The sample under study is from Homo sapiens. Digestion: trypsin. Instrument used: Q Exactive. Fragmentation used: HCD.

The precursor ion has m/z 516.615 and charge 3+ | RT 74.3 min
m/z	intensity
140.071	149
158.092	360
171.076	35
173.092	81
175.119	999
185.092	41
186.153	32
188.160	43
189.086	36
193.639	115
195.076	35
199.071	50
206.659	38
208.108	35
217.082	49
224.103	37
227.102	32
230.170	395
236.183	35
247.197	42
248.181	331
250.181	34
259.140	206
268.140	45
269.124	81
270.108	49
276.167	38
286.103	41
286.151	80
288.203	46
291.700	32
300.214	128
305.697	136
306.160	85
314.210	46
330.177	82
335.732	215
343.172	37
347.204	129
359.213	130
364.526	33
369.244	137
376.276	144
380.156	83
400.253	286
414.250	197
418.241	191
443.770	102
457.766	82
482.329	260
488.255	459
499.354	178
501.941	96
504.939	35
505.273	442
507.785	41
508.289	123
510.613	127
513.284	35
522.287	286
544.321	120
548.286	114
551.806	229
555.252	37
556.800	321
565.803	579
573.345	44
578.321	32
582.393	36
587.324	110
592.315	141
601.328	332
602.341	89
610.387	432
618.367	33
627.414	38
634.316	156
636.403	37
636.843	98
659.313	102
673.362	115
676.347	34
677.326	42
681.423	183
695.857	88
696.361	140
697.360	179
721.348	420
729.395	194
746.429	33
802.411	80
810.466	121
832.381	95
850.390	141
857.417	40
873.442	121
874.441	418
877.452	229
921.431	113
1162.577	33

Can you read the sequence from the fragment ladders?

A precursor at m/z 516.615 with charge 3+ means a neutral mass of 1546.823 Da.

Beginning at water plus a proton (19.018), read the y ions from the C-terminus:
y1 175.119: +156.101 = R
y2 276.167: +101.048 = T
y3 347.204: +71.037 = A
y4 418.241: +71.037 = A
y5 505.273: +87.032 = S
y6 634.316: +129.043 = E
y7 721.348: +87.032 = S
y8 850.390: +129.042 = E
y9 921.431: +71.041 = A
y11 1162.577: +241.146 = a gap (could be L/I + Q, in either order)
From the end of the y ladder to the whole peptide (MH+): 385.25 = R with the terminal +229.16

b ions in order from the N-terminus, measured from a proton (1.007):
b2 499.354: +498.347 = a gap (could be L/I + R, after taking off the terminal +229.16, in either order)
b3 627.414: +128.060 = Q

Between the cleavages of b 499.354 and y 1162.577, by the precursor mass: 113.09 = L/I

The matched sequence, (+229.16)-RLQAESESAATR, has a theoretical mass of 1546.827 Da. Note that the steps do not separate L from I.

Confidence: 99%
Annotated peaks:
- 158.092: y1-NH3
- 173.092: internal AT
- 175.119: y1
- 189.086: internal ES-CO
- 193.639: b1++
- 199.071: internal ES-H2O
- 217.082: internal ES
- 230.170: tag ion
- 250.181: b2++
- 259.140: y2-NH3
- 276.167: y2
- 305.697: b3-NH3++
- 314.210: b3++
- 330.177: y3-NH3
- 347.204: y3
- 414.250: b5++
- 418.241: y4
- 457.766: b6++
- 482.329: b2-NH3
- 499.354: b2
- 505.273: y5
- 510.613: parent-H2O+++
- 513.284: b7-H2O++
- 522.287: b7++
- 556.800: b8-H2O++
- 565.803: b8++
- 592.315: b9-H2O++
- 601.328: b9++
- 610.387: b3-NH3
- 627.414: b3
- 634.316: y6
- 636.843: b10++
- 681.423: b4-NH3
- 721.348: y7
- 810.466: b5-NH3
- 832.381: y8-H2O
- 850.390: y8
- 921.431: y9
- 1162.577: y11